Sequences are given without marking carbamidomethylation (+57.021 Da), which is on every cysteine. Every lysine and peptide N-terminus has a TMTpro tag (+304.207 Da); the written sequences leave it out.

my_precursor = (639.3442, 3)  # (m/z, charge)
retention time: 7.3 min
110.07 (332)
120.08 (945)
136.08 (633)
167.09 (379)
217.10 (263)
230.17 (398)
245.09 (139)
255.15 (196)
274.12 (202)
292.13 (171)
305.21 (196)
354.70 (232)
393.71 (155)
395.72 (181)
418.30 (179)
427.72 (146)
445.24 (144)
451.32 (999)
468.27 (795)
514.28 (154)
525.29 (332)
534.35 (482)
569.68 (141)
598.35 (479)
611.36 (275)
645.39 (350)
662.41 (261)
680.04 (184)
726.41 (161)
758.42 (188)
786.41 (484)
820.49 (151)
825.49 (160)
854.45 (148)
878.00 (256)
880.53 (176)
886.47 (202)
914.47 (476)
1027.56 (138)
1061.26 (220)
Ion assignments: 451.32 [y1], 598.35 [y2], 726.41 [y3], 445.24 [y4^2+], 468.27 [b1], 525.29 [b2], 786.41 [b4], 914.47 [b5], 1027.56 [b6], 534.35 [y2-CH4SO], 662.41 [y3-CH4SO], 758.42 [a4], 886.47 [a5], 292.13 [int(YQ)], 120.08 [immonium F], 136.08 [immonium Y], 305.21 [cleaved tag]
Interpretation: YGNFQLYQM[+15.9949]K (almost certain)
Monoisotopic mass: 1915.0159 Da; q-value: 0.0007; From protein: Interferon-induced protein with tetratricopeptide repeats 2 (IFIT2, P09913); Protein positions: 377-386; Measured neutral mass: 1915.011 Da

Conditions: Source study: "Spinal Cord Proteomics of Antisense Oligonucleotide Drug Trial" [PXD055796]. The biological material was derived from Homo sapiens. Recorded for this sample: run type: fraction series; material: spinal cord tissue; extract: high-pH reversed-phase peptide fraction; fraction: 24. Protease used: trypsin. Mass spectrometer Orbitrap Astral, fragmentation HCD.